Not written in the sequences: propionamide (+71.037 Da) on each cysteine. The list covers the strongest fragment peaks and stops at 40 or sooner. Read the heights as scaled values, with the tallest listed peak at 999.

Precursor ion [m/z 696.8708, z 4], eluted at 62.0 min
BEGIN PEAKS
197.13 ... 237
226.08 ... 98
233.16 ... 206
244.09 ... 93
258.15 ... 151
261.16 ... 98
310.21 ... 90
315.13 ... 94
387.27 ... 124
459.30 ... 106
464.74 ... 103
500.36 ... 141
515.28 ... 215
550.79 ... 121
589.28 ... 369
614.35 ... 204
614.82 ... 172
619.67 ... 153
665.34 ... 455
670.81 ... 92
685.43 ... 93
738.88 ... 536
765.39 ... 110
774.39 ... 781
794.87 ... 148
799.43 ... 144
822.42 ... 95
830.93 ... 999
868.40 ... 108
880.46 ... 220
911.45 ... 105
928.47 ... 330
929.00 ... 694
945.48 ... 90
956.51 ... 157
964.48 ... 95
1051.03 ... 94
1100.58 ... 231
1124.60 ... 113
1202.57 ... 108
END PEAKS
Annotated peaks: 197.13 internal-PV | 226.08 internal-NE-H2O | 244.09 internal-NE | 258.15 y2-NH3 | 310.21 internal-PVL | 315.13 internal-ANE | 459.30 y4 | 515.28 b5 | 550.79 y10^2 | 614.35 b6 | 614.82 y11^2 | 619.67 y17^3 | 665.34 y12^2 | 738.88 y13^2 | 765.39 y14-H2O^2 | 774.39 y14^2 | 799.43 b8 | 822.42 y15-NH3^2 | 830.93 y15^2 | 880.46 y16^2 | 911.45 b9-NH3 | 928.47 b9 | 929.00 y17^2 | 956.51 y8 | 1100.58 y10 | 1124.60 b11
Sequences that fit:
1. VSSLQVANEPVLAFTQGSPERDALQK (confidence 99%)
Mods: none
Chemical formula: C121H198N34O41
Theoretical neutral mass: 2783.4454 Da
Error: +3.1 ppm
Matched intensity: 78%
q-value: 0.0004
From protein: Delta-1-pyrroline-5-carboxylate dehydrogenase, mitochondrial (ALDH4A1, A7YWE4)
Protein positions: 27-52
Species: Bos taurus
Order taken from the database: V1-Q5, A7-N8, G17-S18, P19-D22, A23-K26

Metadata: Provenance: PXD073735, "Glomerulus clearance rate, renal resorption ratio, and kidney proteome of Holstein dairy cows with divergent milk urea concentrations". Taxon: Bos taurus. Conditions of this sample: strain: German Holstein; material: kidney cortex and medulla; medium: total mixed ration, 15% crude protein. Protein cleavage by trypsin. The experiment used Q Exactive HF as its mass spectrometer.